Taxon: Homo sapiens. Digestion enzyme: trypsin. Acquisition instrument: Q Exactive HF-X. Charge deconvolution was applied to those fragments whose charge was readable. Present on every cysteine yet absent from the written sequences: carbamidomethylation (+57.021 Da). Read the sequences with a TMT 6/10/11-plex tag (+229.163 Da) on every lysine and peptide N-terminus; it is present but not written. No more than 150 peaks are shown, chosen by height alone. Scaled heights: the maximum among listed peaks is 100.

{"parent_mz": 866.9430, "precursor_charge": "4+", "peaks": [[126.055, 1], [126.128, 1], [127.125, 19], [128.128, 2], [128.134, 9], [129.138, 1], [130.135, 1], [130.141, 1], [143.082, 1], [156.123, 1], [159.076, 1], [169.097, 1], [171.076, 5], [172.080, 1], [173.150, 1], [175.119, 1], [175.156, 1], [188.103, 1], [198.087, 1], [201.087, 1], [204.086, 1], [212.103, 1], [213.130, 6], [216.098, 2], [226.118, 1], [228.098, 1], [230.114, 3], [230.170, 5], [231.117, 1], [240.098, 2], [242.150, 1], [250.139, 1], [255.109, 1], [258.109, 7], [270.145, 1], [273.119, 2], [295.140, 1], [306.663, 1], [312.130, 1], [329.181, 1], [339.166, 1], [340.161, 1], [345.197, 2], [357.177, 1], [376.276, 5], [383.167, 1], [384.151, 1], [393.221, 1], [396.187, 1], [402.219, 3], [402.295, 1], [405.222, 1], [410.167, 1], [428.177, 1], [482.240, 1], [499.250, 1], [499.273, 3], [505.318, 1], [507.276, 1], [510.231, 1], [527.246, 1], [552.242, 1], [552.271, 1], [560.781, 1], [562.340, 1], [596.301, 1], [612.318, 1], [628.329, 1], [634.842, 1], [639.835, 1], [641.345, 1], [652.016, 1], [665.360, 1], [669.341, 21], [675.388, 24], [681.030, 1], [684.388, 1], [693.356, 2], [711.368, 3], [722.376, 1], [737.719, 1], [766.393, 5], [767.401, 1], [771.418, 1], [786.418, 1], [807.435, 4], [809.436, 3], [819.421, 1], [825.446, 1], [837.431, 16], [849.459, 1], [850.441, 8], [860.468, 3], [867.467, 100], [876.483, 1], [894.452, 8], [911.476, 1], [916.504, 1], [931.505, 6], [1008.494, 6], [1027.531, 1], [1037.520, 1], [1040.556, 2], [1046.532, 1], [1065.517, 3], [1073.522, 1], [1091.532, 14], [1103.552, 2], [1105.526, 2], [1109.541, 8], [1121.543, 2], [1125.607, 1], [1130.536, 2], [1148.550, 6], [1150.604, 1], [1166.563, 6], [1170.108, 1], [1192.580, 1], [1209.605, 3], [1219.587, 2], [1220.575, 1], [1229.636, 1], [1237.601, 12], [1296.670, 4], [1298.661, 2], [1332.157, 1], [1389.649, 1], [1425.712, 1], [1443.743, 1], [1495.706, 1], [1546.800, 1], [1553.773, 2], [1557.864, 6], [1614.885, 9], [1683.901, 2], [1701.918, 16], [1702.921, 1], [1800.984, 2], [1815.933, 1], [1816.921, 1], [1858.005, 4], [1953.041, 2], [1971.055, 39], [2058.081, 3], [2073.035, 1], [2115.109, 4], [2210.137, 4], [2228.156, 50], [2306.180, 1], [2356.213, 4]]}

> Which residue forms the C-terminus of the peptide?
Lysine (K).

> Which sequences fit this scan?
DGPP[Oxidation]GPAGNTGAP[Oxidation]GSP[Oxidation]GVSGPKGDAGQP[Oxidation]GEK - 90%

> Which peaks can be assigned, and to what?
126.128 [tag reporter]; 127.125 [tag reporter]; 128.128 [tag reporter]; 128.134 [tag reporter]; 129.138 [tag reporter]; 130.135 [tag reporter]; 130.141 [tag reporter]; 143.082 [int. P[Oxidation]G-CO]; 159.076 [int. TG]; 169.097 [int. PA]; 171.076 [int. P[Oxidation]G]; 172.080 [int. P[Oxidation]G 13C]; 188.103 [int. NT-CO]; 198.087 [int. NT-H2O]; 201.087 [int. SP[Oxidation]]; 212.103 [int. TGA-H2O]; 216.098 [int. NT]; 226.118 [int. GPA]; 230.114 [int. TGA]; 230.170 [tag ion]; 231.117 [int. TGA 13C]; 240.098 [int. P[Oxidation]GS-H2O]; 255.109 [int. GNT-H2O]; 258.109 [int. P[Oxidation]GS]; 270.145 [int. P[Oxidation]GV]; 273.119 [int. GNT]; 339.166 [int. P[Oxidation]GPA]; 340.161 [int. PAGN]; 345.197 [b1]; 357.177 [int. SP[Oxidation]GV]; 376.276 [y1]; 393.221 [y5-H2O(2+)]; 396.187 [int. P[Oxidation]GPAG]; 402.219 [b2]; 428.177 [int. QP[Oxidation]GE]; 499.273 [b3]; 505.318 [y2]; 510.231 [int. P[Oxidation]GPAGN]; 527.246 [int. P[Oxidation]GSP[Oxidation]GV]; 562.340 [y3]; 612.318 [b4]; 641.345 [a5]; 669.341 [b5]; 675.388 [y4]; 766.393 [b6]; 767.401 [b6 13C]; 786.418 [y5-NH3]; 809.436 [a7]; 819.421 [b7-H2O]; 837.431 [b7]; 860.468 [y6]; 894.452 [b8]; 931.505 [y7]; 1008.494 [b9]; 1046.532 [y8]; 1091.532 [b10-H2O]; 1103.552 [y9]; 1109.541 [b10]; 1148.550 [b11-H2O]; 1166.563 [b11]; 1170.108 [y21-NH3(2+)]; 1209.605 [a12]; 1219.587 [b12-H2O]; 1220.575 [b12-NH3]; 1237.601 [b12]; 1389.649 [b14-H2O]; 1557.864 [y11]; 1614.885 [y12]; 1683.901 [y13-H2O]; 1701.918 [y13]; 1702.921 [y13 13C]; 1800.984 [y14]; 1858.005 [y15]; 1953.041 [y16-H2O]; 1971.055 [y16]; 2058.081 [y17]; 2115.109 [y18]; 2210.137 [y19-H2O]; 2228.156 [y19]; 2356.213 [y21]